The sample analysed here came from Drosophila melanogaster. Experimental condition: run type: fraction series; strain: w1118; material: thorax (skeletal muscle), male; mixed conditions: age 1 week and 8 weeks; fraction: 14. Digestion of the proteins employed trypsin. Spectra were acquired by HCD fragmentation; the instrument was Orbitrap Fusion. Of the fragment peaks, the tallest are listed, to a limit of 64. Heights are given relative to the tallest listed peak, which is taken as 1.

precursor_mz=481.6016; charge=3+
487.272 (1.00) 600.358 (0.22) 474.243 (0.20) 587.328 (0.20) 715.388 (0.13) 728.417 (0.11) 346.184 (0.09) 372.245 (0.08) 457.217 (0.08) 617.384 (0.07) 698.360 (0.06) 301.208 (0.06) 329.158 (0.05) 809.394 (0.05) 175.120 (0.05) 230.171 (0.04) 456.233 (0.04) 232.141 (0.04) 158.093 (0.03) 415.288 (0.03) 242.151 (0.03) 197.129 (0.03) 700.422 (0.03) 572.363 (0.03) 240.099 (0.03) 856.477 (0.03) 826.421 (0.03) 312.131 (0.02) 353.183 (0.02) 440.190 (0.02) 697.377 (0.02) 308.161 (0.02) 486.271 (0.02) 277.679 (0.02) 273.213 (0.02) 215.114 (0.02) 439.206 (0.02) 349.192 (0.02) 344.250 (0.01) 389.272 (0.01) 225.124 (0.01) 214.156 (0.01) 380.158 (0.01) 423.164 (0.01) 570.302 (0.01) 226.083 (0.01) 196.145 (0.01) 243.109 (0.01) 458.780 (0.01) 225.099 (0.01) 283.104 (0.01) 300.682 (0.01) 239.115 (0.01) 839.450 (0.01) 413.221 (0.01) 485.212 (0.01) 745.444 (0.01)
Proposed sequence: (tmt)-AADLQQLQNGR
Probability: 0.99
Mods: a TMT 6/10/11-plex tag on the N-terminus; Precursor mass error: -0.7 ppm; Explained intensity: 83%; Bond coverage: 10 of 10; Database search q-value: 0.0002; Source protein: Enoyl-CoA delta isomerase 1, mitochondrial (Dmel\CG4598, Q9VL68); Residues whose order the peaks leave open: none
Fragment ions: 158.093 y1-17; 175.120 y1; 214.156 internal LQ-28; 215.114 y2-17; 230.171 tag ion; 232.141 y2; 242.151 internal LQ; 243.109 internal QN; 273.213 a1; 301.208 b1; 329.158 y3-17; 344.250 a2; 346.184 y3; 372.245 b2; 456.233 y4-18; 457.217 y4-17; 474.243 y4; 487.272 b3; 570.302 y5-17; 572.363 a4; 587.328 y5; 600.358 b4; 698.360 y6-17; 700.422 a5; 715.388 y6; 728.417 b5; 826.421 y7-17; 839.450 b6-17; 856.477 b6